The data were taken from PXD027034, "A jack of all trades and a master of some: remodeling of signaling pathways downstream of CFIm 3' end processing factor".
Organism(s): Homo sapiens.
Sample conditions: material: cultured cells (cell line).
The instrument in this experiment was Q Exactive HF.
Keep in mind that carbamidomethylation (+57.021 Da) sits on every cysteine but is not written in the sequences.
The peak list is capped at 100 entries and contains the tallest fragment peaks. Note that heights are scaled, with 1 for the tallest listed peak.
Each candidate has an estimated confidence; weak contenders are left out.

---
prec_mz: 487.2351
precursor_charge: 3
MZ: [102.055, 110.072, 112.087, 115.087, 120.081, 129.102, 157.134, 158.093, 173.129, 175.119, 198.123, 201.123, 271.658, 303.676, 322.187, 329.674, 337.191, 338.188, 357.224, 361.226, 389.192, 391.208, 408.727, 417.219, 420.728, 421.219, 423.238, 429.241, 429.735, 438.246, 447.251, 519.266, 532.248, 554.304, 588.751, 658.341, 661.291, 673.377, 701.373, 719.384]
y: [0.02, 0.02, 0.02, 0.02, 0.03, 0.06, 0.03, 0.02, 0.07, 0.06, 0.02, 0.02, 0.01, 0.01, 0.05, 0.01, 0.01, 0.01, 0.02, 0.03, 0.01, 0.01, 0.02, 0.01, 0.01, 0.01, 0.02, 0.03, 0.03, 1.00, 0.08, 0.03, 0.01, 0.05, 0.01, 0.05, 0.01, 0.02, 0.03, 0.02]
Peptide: unidentified
Precursor neutral mass: 1458.683 Da